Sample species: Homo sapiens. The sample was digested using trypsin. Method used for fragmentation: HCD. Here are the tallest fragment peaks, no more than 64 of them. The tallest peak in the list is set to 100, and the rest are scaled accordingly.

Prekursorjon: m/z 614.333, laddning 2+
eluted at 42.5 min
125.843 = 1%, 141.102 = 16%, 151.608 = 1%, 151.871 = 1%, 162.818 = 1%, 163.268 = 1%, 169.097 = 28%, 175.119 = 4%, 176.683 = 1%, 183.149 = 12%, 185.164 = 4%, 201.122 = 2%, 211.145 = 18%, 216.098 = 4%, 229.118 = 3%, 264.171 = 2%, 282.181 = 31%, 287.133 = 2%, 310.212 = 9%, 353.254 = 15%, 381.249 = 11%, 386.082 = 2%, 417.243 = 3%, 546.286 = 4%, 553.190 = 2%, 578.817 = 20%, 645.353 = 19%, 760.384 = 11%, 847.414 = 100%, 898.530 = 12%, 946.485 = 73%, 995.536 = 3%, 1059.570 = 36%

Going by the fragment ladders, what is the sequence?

Neutral precursor mass: 1226.651 Da, from m/z 614.333 at charge 2+.

From a start of water plus a proton (19.018), the y ions read from the C-terminal end:
y1 175.119: +156.101 = R
y3 417.243: +242.124 = a gap that fits E + L/I, or K + N (order open)
y4 546.286: +129.043 = E
y5 645.353: +99.067 = V
y6 760.384: +115.031 = D
y7 847.414: +87.030 = S
y8 946.485: +99.071 = V
y9 1059.570: +113.085 = L/I
MH+ - last y ion: 168.09 = a gap that fits A + P (order open)

Starting from a proton (1.007), the b series reads from the N-terminus:
b2 169.097: +168.090 = a gap that fits A + P (order open)
b3 282.181: +113.084 = L/I
b4 381.249: +99.068 = V

From these steps alone: [gap 168.090]LVSDVE[gap 242.124]R. L = Leu or Ile.

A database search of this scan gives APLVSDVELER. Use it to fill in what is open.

168.090: AP, 168.090 by calculation
242.124: LE, 242.127 by calculation
The peptide's calculated mass is 1226.651 Da.

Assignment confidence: high, 99%
Assigned peaks: y7 = 847.414, y8 = 946.485, y9 = 1059.570, b3 = 282.181, b2 = 169.097, y10^2 = 578.817, y5 = 645.353, PL internal = 211.145, a2 = 141.102, a4 = 353.254, PL-CO internal = 183.149, y6 = 760.384, b4 = 381.249, PLV internal = 310.212, y1 = 175.119, y4 = 546.286, VE internal = 229.118, y3 = 417.243, b3-H2O = 264.171, VE-CO internal = 201.122, y2-NH3 = 287.133